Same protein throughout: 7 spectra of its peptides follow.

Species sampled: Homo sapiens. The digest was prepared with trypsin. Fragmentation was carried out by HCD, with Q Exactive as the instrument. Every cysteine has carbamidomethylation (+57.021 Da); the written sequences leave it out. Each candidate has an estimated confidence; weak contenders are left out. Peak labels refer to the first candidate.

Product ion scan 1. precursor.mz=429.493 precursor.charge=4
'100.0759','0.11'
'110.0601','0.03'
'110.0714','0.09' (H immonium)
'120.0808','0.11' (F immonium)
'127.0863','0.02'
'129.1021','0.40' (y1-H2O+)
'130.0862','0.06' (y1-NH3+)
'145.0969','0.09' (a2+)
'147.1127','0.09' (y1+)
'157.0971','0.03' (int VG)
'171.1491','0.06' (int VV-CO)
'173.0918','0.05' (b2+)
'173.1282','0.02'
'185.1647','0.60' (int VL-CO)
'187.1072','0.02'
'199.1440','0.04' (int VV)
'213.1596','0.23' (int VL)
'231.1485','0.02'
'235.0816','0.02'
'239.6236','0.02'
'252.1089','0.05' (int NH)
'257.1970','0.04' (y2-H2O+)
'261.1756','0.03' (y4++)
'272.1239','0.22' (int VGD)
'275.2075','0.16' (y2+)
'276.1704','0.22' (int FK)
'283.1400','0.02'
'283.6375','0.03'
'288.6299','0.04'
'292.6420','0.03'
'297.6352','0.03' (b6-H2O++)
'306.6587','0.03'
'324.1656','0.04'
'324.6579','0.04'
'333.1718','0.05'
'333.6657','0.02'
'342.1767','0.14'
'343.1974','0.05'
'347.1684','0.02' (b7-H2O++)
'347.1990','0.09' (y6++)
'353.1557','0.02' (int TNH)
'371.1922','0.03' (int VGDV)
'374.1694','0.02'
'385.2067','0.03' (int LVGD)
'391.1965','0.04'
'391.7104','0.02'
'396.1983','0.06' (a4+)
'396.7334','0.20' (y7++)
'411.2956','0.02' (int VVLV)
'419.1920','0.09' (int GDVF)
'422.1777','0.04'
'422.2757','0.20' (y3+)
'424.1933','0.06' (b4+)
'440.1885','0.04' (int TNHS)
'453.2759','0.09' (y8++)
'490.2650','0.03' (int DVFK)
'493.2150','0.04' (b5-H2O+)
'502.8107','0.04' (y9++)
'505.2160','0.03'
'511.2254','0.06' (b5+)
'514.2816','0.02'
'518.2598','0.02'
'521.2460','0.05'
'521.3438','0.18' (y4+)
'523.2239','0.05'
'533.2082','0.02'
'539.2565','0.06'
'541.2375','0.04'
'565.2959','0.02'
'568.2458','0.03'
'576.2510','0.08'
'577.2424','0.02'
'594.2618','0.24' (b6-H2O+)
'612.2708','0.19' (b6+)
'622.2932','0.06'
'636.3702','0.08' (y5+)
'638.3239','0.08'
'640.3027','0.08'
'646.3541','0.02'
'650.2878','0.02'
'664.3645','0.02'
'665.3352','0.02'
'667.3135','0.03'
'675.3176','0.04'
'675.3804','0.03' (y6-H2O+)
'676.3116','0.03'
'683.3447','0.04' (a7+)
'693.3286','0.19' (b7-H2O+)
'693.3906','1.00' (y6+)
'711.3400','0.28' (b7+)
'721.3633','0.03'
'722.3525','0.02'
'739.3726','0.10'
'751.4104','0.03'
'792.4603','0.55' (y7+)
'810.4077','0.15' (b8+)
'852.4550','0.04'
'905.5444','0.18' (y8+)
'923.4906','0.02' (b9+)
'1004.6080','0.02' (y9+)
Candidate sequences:
  ATNHSTVVLVGDVFKK	secure

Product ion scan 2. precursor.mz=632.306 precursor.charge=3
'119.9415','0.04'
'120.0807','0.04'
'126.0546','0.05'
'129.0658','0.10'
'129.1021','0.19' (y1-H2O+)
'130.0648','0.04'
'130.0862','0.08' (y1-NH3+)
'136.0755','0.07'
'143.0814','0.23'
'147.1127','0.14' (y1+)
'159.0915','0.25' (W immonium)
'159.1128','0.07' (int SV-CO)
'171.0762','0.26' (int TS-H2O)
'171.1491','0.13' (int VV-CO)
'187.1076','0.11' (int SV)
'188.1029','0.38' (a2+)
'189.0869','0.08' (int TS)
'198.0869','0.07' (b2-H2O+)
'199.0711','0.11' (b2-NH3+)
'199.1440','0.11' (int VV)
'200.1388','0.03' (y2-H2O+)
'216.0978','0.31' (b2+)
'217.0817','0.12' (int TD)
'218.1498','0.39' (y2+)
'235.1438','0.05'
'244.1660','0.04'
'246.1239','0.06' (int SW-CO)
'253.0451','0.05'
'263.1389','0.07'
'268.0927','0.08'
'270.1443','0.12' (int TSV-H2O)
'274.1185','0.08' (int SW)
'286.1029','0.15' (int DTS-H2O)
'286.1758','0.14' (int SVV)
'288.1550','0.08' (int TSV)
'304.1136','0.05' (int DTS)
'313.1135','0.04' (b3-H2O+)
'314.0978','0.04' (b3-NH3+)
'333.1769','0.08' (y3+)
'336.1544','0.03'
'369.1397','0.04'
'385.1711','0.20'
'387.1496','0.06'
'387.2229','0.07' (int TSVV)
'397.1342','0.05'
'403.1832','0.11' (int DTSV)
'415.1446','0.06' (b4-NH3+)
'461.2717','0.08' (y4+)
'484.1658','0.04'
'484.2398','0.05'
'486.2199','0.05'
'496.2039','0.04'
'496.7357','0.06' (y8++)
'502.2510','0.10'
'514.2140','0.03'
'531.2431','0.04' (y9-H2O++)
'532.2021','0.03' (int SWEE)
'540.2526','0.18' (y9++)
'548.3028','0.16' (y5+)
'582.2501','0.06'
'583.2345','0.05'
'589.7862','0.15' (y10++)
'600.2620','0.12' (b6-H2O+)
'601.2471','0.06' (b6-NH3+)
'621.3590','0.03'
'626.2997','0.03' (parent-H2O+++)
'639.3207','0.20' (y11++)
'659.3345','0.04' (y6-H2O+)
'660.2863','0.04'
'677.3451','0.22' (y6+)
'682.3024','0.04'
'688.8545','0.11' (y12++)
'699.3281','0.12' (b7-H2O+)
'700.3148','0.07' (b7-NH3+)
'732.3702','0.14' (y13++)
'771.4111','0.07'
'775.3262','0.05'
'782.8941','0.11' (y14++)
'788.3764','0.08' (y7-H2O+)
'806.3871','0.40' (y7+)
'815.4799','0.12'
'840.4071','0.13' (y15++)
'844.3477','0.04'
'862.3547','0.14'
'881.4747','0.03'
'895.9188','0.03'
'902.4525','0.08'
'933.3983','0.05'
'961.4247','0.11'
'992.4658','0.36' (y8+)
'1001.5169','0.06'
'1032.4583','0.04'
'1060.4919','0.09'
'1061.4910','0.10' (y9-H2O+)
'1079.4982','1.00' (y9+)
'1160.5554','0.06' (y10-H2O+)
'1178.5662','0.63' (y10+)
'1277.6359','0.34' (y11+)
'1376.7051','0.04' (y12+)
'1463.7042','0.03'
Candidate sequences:
  NTDTSVVVSWEESKDAK	secure

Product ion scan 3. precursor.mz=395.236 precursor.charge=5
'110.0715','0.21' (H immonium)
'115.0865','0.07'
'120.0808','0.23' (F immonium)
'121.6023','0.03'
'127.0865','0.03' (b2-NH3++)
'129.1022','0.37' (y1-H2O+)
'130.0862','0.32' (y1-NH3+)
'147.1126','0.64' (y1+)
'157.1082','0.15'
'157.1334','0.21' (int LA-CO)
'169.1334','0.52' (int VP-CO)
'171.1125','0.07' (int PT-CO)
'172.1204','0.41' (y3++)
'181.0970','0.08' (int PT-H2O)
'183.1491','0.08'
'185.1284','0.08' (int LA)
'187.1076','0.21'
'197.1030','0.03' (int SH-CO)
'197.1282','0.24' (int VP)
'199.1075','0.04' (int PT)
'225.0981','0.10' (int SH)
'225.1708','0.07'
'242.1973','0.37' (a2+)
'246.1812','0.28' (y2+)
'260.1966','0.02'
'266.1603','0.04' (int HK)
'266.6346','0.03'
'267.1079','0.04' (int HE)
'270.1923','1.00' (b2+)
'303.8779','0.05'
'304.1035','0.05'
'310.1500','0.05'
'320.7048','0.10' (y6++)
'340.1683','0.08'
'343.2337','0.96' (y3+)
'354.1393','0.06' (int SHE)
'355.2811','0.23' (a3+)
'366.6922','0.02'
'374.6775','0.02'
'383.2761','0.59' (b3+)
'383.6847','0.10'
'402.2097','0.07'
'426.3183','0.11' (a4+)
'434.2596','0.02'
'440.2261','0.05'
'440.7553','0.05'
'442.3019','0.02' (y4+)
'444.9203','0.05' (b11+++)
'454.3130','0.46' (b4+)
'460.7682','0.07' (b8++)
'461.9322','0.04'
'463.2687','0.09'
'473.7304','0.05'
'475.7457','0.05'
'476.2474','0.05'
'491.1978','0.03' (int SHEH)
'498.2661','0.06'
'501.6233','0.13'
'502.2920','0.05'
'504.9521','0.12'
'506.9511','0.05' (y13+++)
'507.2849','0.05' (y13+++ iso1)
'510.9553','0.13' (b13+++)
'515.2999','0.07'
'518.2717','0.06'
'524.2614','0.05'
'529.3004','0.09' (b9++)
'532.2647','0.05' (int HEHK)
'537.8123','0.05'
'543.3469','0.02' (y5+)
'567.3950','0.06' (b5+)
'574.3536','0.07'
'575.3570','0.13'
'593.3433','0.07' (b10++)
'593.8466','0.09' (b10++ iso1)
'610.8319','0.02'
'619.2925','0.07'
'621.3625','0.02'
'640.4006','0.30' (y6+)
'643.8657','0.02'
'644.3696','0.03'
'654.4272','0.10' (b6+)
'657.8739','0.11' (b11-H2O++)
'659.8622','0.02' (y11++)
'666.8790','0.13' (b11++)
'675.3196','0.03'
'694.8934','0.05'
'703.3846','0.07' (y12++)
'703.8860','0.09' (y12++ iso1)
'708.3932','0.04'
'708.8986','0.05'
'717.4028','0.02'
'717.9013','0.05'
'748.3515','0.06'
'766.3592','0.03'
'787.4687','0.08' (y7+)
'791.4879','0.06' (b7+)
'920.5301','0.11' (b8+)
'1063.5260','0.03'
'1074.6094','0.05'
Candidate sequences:
  RLLALSHEHKFPTVPVK	secure

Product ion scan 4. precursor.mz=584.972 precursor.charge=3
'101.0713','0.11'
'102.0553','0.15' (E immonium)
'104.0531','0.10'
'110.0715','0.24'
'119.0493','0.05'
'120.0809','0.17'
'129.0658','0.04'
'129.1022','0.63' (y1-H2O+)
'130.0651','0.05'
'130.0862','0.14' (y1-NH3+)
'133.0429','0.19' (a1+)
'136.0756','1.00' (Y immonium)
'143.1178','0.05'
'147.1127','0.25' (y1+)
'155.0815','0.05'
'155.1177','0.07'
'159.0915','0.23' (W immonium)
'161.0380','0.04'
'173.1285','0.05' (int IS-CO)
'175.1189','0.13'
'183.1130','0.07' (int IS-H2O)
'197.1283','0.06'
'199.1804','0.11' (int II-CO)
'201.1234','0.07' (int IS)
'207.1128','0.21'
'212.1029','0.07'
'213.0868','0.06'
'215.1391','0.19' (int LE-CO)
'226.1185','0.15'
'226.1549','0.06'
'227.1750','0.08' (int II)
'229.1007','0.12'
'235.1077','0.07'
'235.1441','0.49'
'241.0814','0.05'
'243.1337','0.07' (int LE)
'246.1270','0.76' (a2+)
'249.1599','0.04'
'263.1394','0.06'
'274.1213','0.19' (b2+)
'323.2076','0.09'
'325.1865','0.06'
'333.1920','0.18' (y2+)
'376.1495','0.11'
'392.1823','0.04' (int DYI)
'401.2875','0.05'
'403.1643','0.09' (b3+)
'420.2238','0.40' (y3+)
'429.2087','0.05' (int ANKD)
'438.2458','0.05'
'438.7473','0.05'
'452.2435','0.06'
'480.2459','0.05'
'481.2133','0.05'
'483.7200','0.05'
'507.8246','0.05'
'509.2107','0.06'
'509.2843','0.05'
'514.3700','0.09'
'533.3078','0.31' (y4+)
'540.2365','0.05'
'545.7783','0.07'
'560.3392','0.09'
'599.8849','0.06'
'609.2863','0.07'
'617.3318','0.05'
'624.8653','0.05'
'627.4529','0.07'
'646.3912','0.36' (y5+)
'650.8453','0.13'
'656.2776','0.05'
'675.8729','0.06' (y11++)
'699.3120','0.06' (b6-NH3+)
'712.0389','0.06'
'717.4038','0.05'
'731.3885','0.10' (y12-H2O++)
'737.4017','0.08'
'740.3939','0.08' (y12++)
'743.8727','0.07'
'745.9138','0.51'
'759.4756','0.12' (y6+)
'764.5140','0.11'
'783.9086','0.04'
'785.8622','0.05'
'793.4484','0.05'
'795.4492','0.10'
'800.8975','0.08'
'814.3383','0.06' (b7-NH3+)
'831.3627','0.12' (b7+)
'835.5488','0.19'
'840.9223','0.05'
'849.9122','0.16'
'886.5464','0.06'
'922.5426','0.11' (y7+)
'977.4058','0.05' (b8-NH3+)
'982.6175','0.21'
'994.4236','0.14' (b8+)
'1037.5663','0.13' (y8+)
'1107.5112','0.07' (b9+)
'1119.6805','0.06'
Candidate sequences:
  CLEANKDYIIISWK	secure

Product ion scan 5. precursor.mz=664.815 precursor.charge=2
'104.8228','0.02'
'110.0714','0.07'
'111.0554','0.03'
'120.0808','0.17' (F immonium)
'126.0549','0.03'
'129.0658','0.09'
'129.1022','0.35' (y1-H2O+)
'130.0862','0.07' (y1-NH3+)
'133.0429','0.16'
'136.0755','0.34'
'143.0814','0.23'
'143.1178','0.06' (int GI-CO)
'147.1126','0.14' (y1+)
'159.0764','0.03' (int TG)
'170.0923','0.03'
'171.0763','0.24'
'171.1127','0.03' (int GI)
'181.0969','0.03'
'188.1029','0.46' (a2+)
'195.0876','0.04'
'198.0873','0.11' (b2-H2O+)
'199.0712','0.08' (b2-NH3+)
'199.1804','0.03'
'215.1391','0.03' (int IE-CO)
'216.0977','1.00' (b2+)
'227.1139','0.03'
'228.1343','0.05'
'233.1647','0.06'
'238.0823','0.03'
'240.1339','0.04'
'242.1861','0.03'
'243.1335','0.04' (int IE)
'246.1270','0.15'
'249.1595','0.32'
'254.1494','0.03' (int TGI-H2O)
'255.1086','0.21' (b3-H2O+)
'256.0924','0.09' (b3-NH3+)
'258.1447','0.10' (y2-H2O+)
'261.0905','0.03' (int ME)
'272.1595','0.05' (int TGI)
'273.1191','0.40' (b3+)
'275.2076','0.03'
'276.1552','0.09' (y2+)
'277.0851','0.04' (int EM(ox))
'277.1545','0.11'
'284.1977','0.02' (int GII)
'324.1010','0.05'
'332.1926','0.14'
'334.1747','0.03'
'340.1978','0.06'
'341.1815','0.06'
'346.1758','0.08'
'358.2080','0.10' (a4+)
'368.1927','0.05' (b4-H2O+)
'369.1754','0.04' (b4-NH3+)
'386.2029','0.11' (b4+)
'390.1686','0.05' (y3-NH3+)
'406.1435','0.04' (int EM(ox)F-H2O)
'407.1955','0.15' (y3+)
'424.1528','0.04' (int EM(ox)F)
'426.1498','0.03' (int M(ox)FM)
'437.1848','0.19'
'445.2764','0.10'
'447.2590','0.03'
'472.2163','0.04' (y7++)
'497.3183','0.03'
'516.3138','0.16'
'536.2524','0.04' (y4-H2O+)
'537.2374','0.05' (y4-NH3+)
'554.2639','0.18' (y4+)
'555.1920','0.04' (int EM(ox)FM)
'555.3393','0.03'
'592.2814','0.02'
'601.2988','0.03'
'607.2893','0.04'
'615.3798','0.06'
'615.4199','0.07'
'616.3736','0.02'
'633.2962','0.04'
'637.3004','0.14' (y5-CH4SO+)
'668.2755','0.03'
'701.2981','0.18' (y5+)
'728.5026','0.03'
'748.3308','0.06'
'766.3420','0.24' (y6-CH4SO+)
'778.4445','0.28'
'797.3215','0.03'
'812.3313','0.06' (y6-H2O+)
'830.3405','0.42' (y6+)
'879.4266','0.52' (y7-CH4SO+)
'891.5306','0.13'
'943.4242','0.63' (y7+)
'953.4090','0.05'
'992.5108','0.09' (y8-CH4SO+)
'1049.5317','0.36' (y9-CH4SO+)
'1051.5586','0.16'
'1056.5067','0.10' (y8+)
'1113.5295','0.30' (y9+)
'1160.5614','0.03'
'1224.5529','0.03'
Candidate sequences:
  NTGIIEM(ox)FMEK	secure
Likely also present: LYCIYVAIGQK/2 at m/z 664.36, with b2+ 277.1545, y3+ 332.1926, b3+ 437.1848, y4+ 445.2764, y5+ 516.3138, y6+ 615.3798, y7+ 778.4445, y8+ 891.5306, y9+ 1051.5586

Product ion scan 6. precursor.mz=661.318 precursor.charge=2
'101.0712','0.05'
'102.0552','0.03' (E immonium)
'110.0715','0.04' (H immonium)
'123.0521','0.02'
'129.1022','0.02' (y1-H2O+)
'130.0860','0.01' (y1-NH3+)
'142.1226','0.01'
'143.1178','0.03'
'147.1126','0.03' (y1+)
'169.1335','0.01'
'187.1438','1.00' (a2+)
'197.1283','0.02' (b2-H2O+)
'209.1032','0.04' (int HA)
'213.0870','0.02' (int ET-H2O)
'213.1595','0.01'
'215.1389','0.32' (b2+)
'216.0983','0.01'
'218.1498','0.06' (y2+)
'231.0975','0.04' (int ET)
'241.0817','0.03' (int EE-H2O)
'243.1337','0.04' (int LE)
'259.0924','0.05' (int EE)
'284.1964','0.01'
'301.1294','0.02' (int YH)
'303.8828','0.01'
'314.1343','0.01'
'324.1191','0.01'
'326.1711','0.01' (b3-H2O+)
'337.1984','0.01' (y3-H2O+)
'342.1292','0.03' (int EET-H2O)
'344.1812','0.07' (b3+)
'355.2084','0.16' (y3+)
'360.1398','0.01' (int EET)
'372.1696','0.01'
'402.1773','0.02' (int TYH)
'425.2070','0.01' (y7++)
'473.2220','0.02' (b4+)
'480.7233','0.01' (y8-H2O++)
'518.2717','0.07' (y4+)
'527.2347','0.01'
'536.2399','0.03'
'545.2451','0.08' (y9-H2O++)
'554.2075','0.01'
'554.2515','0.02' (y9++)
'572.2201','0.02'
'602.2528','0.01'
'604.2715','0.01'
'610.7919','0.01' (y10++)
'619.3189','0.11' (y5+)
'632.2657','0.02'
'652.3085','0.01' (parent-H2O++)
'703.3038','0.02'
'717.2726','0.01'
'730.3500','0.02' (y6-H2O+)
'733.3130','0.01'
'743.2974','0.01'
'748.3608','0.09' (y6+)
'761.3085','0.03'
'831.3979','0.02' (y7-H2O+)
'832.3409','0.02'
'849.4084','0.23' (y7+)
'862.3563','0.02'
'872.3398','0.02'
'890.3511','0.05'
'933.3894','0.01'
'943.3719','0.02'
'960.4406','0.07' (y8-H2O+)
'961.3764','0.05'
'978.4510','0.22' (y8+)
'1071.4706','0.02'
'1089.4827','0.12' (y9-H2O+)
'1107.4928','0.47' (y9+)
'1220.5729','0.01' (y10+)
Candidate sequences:
  TLEETETYHAK	secure

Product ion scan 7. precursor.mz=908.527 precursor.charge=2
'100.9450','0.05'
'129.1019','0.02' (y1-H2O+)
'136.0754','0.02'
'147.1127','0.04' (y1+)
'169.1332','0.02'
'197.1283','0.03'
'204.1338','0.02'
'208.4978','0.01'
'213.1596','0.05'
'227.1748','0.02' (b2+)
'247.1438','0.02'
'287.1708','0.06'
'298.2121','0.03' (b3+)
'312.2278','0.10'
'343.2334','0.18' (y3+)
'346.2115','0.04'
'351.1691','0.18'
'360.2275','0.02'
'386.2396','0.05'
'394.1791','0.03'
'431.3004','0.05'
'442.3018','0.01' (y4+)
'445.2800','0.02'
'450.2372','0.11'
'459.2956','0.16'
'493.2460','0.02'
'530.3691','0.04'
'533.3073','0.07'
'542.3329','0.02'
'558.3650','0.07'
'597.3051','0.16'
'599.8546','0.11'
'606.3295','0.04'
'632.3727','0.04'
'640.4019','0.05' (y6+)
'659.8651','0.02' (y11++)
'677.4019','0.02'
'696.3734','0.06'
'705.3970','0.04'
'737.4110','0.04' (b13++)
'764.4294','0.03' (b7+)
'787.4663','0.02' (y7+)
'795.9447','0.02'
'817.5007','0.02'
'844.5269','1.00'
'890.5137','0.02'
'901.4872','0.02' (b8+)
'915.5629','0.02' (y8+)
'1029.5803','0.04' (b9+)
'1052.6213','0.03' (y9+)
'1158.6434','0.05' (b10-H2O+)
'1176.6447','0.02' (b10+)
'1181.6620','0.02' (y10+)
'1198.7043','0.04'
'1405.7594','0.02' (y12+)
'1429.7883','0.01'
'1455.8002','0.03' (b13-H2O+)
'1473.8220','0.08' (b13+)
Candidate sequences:
  LLALSHEHKFPTVPVK	secure

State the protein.
Myomesin-1 (MYOM1, P52179).